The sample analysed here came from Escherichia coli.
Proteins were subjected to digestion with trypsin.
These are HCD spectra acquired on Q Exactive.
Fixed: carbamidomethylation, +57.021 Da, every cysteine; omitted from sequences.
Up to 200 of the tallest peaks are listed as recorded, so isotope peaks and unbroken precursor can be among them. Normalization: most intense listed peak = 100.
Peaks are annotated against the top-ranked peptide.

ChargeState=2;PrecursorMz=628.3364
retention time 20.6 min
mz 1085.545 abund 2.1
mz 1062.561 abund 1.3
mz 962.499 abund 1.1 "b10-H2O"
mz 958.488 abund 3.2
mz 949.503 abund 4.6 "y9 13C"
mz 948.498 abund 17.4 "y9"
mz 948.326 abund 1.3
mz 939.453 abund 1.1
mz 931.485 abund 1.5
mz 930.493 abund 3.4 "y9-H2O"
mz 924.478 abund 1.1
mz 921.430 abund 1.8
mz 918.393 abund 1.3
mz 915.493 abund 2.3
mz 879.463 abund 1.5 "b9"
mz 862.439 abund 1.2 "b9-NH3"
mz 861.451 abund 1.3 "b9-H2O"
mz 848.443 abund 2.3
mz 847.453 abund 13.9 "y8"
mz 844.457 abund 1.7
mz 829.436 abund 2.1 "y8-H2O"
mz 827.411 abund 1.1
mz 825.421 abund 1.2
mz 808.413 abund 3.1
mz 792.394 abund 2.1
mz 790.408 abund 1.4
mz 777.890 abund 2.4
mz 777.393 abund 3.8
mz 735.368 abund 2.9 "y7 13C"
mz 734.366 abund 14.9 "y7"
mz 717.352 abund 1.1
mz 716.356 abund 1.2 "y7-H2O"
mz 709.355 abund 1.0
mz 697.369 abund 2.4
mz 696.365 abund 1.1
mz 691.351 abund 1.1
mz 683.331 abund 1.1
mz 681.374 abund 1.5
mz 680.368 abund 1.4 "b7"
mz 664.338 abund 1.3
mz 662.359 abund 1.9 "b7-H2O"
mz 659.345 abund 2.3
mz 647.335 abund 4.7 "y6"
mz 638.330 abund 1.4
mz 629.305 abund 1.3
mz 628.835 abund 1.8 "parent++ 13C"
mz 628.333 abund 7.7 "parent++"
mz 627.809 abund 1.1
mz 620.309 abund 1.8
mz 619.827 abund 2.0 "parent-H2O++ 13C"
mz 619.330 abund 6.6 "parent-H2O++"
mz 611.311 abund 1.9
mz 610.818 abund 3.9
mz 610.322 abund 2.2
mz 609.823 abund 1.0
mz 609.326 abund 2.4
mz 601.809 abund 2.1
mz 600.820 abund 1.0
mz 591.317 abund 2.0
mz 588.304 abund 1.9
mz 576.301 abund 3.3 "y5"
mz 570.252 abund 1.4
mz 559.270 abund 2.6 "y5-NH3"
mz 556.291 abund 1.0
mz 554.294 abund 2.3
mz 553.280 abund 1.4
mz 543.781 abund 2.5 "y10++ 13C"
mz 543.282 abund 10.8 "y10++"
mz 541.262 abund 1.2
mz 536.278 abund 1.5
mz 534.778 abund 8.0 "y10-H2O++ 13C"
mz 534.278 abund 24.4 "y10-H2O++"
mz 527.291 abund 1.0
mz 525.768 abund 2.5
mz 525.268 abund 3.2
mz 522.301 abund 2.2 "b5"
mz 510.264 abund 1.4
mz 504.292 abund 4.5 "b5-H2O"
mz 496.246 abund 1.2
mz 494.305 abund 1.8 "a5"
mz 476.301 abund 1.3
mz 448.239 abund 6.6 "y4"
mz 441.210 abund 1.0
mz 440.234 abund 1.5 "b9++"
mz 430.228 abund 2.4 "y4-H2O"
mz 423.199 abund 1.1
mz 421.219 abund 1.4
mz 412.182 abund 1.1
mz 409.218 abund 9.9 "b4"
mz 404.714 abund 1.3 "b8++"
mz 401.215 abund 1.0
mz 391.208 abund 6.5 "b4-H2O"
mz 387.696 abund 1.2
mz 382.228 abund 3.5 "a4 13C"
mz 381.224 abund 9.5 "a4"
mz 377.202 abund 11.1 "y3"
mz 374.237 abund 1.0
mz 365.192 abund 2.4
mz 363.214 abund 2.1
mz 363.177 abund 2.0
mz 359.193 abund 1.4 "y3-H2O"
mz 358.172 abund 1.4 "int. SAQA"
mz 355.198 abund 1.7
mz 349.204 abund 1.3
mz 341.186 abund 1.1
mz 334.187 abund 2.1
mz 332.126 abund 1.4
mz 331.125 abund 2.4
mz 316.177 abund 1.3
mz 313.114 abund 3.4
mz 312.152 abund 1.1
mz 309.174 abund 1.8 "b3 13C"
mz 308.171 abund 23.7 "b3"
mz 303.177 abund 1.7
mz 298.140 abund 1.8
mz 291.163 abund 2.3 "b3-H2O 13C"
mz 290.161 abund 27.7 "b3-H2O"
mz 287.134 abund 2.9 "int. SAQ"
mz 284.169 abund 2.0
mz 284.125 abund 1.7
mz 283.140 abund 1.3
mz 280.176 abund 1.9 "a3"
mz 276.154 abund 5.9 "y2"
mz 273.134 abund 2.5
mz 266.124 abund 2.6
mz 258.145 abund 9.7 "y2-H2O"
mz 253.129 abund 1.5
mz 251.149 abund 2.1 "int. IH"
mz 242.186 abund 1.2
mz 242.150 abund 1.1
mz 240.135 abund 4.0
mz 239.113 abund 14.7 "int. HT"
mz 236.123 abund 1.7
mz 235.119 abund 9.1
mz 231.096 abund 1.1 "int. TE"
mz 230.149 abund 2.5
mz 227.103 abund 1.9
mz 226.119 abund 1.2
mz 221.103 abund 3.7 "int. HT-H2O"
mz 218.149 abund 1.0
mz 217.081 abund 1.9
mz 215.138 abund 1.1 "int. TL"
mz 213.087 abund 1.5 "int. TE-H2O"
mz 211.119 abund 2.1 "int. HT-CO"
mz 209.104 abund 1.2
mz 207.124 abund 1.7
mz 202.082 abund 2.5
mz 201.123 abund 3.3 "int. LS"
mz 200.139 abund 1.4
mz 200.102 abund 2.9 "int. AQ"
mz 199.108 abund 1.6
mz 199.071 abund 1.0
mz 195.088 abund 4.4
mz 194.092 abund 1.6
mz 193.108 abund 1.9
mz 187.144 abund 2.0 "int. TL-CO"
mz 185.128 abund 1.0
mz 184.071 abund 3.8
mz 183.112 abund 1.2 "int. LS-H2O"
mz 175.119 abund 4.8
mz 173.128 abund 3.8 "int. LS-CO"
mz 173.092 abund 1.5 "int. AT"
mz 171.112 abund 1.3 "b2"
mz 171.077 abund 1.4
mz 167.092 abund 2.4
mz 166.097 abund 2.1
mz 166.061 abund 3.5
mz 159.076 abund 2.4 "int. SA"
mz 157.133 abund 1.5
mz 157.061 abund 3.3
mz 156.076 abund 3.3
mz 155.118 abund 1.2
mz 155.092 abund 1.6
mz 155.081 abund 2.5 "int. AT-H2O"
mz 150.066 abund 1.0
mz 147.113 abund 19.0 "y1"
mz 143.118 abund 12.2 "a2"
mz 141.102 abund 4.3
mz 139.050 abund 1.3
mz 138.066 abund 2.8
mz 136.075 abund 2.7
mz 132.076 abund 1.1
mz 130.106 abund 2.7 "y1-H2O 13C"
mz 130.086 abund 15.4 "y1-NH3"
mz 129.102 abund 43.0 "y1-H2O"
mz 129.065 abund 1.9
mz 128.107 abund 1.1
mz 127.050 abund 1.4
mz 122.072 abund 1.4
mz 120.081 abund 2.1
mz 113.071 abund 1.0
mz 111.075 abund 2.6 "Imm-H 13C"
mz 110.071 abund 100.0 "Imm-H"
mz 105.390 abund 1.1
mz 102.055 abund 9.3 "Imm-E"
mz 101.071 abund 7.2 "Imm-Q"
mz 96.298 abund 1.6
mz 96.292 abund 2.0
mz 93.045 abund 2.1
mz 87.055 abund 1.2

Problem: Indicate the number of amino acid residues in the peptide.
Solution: Peptide length = 12 residues.

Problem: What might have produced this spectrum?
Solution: GIHTLSAQATEK
Confidence: secure

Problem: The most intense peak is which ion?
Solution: The peak at m/z 110.071 is Imm-H: the immonium ion of histidine.

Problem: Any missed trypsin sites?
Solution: Missed sites: 0.

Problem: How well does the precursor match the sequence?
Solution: Calc. m/z 628.3357, error +1.1 ppm.

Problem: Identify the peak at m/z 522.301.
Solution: Assignment for m/z 522.301: b5, i.e. the first 5 residues (GIHTL), charge 1+.